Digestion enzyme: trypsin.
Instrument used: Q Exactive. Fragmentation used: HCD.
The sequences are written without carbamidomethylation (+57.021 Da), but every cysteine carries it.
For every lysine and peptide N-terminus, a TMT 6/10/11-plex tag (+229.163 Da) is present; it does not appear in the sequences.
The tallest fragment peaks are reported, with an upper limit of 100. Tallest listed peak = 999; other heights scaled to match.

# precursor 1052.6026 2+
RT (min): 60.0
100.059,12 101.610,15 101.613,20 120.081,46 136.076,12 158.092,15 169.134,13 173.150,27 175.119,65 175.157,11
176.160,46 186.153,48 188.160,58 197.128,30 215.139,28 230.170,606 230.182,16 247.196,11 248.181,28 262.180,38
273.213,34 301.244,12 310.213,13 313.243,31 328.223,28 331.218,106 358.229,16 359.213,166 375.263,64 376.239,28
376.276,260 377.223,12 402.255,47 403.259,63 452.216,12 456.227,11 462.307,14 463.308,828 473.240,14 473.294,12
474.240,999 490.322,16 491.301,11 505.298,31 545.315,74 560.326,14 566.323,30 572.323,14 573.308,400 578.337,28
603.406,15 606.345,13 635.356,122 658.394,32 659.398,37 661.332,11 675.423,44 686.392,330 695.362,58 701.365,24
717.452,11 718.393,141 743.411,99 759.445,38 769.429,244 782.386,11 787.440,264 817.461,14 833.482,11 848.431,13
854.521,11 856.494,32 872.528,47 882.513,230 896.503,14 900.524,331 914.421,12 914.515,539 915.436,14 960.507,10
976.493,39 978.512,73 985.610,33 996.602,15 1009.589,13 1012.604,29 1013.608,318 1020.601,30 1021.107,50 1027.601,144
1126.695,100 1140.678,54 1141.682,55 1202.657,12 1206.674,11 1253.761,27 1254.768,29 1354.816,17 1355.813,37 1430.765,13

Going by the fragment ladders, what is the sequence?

A neutral mass of 2103.191 Da follows from the precursor at m/z 1052.6026 with charge 2+.

y ladder from the C-terminus, baseline water + proton = 19.018:
y1 376.276: +357.258 = K(+229.16)
y2 463.308: +87.032 = S
y3 578.337: +115.029 = D
y4 635.356: +57.019 = G
y5 782.386: +147.030 = M(+15.99)
y7 978.512: +196.126 = a gap that may be P + V (this step gives no order)
From the final y ion to the whole peptide (MH+): 1125.69 = a gap, left open

b ions read from the N-terminal end; the starting point is a proton (1.007):
b1 359.213: +358.206 = E with the terminal +229.16
b2 474.240: +115.027 = D
b3 573.308: +99.068 = V
b4 686.392: +113.084 = L/I
b5 787.440: +101.048 = T
b6 900.524: +113.084 = L/I
b7 1013.608: +113.084 = L/I
b8 1126.695: +113.087 = L/I

Combined: EDVLTLLL<196.126>M[Oxidation]GDSK. These steps give only the mass of each gap. Each L may be isoleucine.

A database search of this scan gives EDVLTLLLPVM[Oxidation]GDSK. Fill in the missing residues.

Gap 196.126 -> PV (196.121)
The peptide's calculated mass is 2103.190 Da.

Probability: 0.99
Peak annotations:
376.28,y1 +K
463.31,y2 +S
578.34,y3 +D
635.36,y4 +G
782.39,y5 +M[Oxidation]
978.51,y7 +PV
359.21,b1 +E
474.24,b2 +D
573.31,b3 +V
686.39,b4 +L
787.44,b5 +T
900.52,b6 +L
1013.61,b7 +L
1126.70,b8 +L
560.33,y3-H2O
718.39,y5-CH4SO
817.46,y6-CH4SO
914.52,y7-CH4SO
960.51,y7-H2O
1027.60,y8-CH4SO
1140.68,y9-CH4SO
1253.76,y10-CH4SO
1354.82,y11-CH4SO
456.23,b2-H2O
769.43,b5-H2O
882.51,b6-H2O
331.22,a1
545.32,a3
658.39,a4
759.45,a5
872.53,a6
985.61,a7
1020.60,prec-CH4SO(2+)
169.13,internal PV-CO
197.13,internal PV
215.14,internal LT
310.21,internal LPV
328.22,internal LTL
230.17,cleaved tag
1021.11,prec-CH4SO(2+) 13C
1141.68,y9-CH4SO 13C
1254.77,y10-CH4SO 13C